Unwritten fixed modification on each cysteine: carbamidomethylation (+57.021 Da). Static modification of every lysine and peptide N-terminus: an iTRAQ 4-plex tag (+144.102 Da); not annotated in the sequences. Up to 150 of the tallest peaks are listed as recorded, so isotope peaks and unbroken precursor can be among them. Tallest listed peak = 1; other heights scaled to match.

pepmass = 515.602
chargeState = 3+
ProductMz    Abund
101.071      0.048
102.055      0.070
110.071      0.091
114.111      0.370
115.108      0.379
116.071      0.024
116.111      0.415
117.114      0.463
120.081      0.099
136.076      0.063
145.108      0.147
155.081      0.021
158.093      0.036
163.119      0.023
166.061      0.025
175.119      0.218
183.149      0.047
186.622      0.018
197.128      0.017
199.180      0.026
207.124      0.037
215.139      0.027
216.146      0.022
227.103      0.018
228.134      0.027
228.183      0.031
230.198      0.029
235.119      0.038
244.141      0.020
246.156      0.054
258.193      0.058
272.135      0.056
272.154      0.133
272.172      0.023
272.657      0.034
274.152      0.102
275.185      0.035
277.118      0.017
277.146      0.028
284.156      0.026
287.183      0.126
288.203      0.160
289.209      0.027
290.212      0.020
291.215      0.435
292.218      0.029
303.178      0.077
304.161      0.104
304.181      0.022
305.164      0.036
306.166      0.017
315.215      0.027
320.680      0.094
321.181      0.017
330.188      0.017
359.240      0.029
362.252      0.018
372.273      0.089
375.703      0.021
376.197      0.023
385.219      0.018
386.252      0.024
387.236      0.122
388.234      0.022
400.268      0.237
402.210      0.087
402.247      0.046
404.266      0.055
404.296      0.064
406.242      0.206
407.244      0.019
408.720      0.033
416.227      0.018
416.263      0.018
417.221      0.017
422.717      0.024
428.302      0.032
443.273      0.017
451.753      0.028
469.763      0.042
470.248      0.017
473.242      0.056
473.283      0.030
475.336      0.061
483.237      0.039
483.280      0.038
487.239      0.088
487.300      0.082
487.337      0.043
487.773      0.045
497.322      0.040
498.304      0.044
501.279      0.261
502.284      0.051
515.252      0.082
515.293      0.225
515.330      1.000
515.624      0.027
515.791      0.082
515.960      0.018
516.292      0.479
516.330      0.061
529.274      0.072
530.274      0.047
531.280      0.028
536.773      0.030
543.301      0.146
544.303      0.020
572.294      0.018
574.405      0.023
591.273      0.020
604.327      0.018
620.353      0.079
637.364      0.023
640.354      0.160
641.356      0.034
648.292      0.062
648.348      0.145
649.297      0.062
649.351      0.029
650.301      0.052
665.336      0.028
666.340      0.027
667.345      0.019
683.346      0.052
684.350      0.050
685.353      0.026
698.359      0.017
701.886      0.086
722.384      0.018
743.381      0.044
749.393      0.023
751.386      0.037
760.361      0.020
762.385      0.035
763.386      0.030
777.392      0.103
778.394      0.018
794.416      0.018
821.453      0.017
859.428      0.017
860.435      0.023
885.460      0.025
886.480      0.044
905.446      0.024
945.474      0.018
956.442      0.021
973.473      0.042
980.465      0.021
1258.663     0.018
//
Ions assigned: immonium Q 101.07, immonium E 102.06, immonium H 110.07, reporter ion 114.11, reporter ion 115.11, reporter ion 116.11, reporter ion 117.11, immonium F 120.08, whole tag 145.11, a1 246.16, y3^2 272.15, y3^2 isotope 272.66, b1 274.15, y1 291.22, y1 isotope 292.22, y4^2 320.68, y4^2 isotope 321.18, a2 359.24, y5-18^2 375.70, y5-17^2 376.20, b2 387.24, y2-18 388.23, y2 406.24, y2 isotope 407.24, a3 473.28, b3 501.28, b3 isotope 502.28, y3 543.30, y3 isotope 544.30, a4 620.35, y4 640.35, y4 isotope 641.36, b4 648.35, b4 isotope 649.35, a5 749.39, y5-17 751.39, b5-17 760.36, b5 777.39, b5 isotope 778.39, b6 905.45
Best match: ELNFEQPHDK
Assignment confidence: high
Modifications: only the fixed ones
Molecular formula: C63[13C]6H105N17[15N]2O21
Monoisotopic mass: 1543.7874 Da
Bond coverage: 9 of 9
Protein match: Adenylate kinase 9 (Ak9, G3UYQ4)
Position in protein: 559-568
Species: Mus musculus
Observed mass: 1543.784 Da

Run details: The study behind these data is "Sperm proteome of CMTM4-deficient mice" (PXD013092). Organism(s): Mus musculus. Experimental condition: material: sperm; itraq mix: Cmtm4 knockout and wild type. Peptides were generated by digestion with trypsin. Data acquired on Q Exactive.